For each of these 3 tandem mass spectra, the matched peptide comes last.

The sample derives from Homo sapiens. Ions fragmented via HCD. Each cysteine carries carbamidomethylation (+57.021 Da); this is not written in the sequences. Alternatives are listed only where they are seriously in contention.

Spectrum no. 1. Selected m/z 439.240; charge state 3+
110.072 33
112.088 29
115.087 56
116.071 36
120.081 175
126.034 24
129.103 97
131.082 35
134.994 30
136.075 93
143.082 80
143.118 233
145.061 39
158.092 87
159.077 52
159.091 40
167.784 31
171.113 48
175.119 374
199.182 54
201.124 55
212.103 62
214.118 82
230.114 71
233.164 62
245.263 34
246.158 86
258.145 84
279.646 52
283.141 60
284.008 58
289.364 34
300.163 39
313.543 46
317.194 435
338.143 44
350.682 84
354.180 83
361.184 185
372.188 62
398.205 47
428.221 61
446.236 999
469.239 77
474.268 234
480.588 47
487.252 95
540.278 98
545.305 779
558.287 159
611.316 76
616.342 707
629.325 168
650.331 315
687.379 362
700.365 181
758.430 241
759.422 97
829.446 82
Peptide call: SGIASAAAAAVEAAR [99%]
Annotated peaks:
112.09,imm(R-NH3)
115.09,int AA-CO
131.08,int AS-CO
143.08,int AA
143.12,int GI-CO
145.06,b2
158.09,y1-NH3
159.08,int AS
171.11,int GI
175.12,y1
212.10,int ASA-H2O
214.12,int AAA
230.11,int ASA
246.16,y2
258.15,b3
317.19,y3
398.21,b5-H2O
446.24,y4
469.24,b6-H2O
487.25,b6
540.28,b7-H2O
545.31,y5
558.29,b7
611.32,b8-H2O
616.34,y6
629.33,b8
687.38,y7
700.37,b9
829.45,y9

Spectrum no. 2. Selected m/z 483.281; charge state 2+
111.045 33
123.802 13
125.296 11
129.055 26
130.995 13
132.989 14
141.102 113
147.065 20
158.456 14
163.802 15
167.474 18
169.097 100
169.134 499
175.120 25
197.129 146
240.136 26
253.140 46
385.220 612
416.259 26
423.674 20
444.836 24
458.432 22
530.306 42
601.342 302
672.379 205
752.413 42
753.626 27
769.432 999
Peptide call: PVPAANGAIR [99%]
Annotated peaks:
141.10,int PA-CO
169.10,int PA
169.13,a2
175.12,y1
197.13,b2
240.14,int PAA
385.22,y8(2+)
416.26,y4
530.31,y5
601.34,y6
672.38,y7
752.41,y8-NH3
769.43,y8

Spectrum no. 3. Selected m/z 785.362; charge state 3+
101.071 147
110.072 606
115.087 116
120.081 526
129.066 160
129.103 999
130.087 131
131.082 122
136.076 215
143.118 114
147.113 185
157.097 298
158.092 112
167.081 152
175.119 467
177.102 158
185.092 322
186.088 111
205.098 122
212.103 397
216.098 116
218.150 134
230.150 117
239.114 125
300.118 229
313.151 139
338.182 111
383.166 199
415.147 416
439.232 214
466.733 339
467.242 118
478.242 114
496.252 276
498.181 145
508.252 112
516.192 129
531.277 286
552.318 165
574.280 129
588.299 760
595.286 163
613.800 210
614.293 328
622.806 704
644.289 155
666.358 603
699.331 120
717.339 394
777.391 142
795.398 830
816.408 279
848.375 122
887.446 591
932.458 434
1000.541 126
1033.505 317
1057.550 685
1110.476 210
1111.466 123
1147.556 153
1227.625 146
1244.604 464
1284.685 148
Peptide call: PSDDTKGFFDPNTHENLTYR [99%]
Annotated peaks:
110.07,imm(H)
120.08,imm(F)
136.08,imm(Y)
157.10,a2
158.09,y1-NH3
167.08,b2-H2O
175.12,y1
177.10,int GF-CO
185.09,b2
205.10,int GF
212.10,int PN
216.10,int NT
230.15,int TK
239.11,int TH
300.12,b3
313.15,int PNT
338.18,y2
415.15,b4
439.23,y3
466.73,y7(2+)
498.18,b5-H2O
508.25,y8-H2O(2+)
516.19,b5
552.32,y4
574.28,y9(2+)
613.80,y10-H2O(2+)
614.29,y10-NH3(2+)
622.81,y10(2+)
644.29,b6
666.36,y5
777.39,y6-H2O
795.40,y6
848.38,b8
932.46,y7
1033.51,y8
1110.48,b10
1147.56,y9
1244.60,y10